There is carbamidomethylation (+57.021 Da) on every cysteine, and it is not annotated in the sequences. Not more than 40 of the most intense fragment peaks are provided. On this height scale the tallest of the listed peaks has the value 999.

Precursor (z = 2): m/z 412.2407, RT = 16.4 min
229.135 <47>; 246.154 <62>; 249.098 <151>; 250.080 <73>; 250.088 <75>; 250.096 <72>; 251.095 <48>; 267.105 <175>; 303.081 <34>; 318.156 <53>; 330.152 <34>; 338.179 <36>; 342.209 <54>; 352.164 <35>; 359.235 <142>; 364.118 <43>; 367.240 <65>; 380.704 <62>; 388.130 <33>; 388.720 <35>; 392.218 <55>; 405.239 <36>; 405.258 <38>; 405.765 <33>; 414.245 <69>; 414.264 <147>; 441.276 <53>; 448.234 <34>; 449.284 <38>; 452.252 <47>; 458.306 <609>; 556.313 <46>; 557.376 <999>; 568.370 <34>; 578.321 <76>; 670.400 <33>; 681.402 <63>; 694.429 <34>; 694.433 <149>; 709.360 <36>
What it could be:
#1 EHVVIAR (confidence 99%)
Modifications: none
Molecular formula: C36H62N12O10
Mass error: -5.3 ppm
Cleavages seen: 5 of 6
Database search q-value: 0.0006
Source protein: Small ribosomal subunit protein bS6 (rpsF, B8GVN6)
Species: Caulobacter vibrioides
Peptide ends: one end was not made by the enzyme
Order not shown by the fragments: A6-R7
Peak labels: y2 (246.154); y3 (359.235); y4 (458.306); y5 (557.376); y6 (694.433); b2 (267.105); b5 (578.321); y3-NH3 (342.209); y4-NH3 (441.276); b2-H2O (249.098); a3 (338.179); internal-HVVI (449.284)

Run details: The analysed material came from Caulobacter vibrioides NA1000. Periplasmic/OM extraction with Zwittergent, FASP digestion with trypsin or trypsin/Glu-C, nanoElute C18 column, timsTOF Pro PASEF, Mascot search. Cleaved with trypsin. Tandem mass spectra were obtained on timsTOF Pro.